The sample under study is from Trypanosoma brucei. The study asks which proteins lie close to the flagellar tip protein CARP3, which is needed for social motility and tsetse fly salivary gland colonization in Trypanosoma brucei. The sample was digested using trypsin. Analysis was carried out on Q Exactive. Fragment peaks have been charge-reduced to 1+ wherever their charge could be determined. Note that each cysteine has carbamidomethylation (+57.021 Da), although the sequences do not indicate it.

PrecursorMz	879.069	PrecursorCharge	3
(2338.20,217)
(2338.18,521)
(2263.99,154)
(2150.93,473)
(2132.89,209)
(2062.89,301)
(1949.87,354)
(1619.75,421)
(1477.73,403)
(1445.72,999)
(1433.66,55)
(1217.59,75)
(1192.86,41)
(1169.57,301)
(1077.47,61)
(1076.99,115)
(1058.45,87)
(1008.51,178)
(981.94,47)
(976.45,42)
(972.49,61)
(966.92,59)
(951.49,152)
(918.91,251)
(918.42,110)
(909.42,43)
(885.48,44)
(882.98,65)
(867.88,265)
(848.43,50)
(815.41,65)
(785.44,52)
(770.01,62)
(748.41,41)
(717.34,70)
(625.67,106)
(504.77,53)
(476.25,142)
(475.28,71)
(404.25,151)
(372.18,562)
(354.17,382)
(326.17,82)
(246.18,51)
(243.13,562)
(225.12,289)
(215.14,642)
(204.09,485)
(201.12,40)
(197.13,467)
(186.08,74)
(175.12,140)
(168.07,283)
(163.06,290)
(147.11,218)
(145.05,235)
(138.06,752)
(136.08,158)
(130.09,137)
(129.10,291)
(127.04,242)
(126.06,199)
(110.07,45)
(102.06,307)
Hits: {"ELEISNNTN[Deamidated]GESEGSTSHSSVASAVK": 0.95}
Elemental formula: C105H171N31O48
Cleavages seen: 15 of 25
Source protein: Uncharacterized protein (TB927.1.670, Q4GZG0)
Protein's organism: Trypanosoma brucei
Precursor neutral mass: 2634.185 Da
Annotation:
147.11 y1
246.18 y2
404.25 y4
475.28 y5
748.41 y8
885.48 y9
1217.59 y13
717.34 y15^2
1619.75 y17
867.88 y18^2
918.42 y19^2
1949.87 y20
2150.93 y22
2263.99 y23
243.13 b2
372.18 b3
129.10 y1-H2O
130.09 y1-NH3
909.42 y19-H2O^2
966.92 y20-NH3^2
2132.89 y22-H2O
225.12 b2-H2O
354.17 b3-H2O
102.06 a1
215.14 a2
201.12 int. IS
110.07 H immonium